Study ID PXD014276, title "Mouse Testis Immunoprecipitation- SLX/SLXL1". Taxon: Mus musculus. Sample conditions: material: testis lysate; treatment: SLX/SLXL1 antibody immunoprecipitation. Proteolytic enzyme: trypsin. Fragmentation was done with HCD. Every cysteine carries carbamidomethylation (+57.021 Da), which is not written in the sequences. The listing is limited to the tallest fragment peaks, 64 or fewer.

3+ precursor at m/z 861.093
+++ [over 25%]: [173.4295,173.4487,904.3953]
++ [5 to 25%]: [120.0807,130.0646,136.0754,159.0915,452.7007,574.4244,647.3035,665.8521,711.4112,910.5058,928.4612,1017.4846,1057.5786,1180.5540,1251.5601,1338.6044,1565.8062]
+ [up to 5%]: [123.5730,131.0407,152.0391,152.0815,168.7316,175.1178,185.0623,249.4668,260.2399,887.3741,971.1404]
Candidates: {"LRDGLVGAQFWSAYIPCQTQDR": "good, 90%"}
Molecular formula: C114H173N33O34S
Calculated mass: 2580.2543 Da
Share of listed intensity explained: 64%
Cleavages seen: 10 of 21
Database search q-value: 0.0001
Precursor neutral mass: 2580.257 Da
Order not shown by the fragments: L1-G7, A8-Q9, P16-C17, Q18-D21
Fragment ions:
175.1178 → y1+
647.3035 → y5+
904.3953 → y7+
452.7007 → y7++
1017.4846 → y8+
1180.5540 → y9+
1251.5601 → y10+
1338.6044 → y11+
711.4112 → b7+
910.5058 → b9+
1057.5786 → b10+
665.8521 → b12++
887.3741 → y7-NH3+
120.0807 → Imm-F
136.0754 → Imm-Y
159.0915 → Imm-W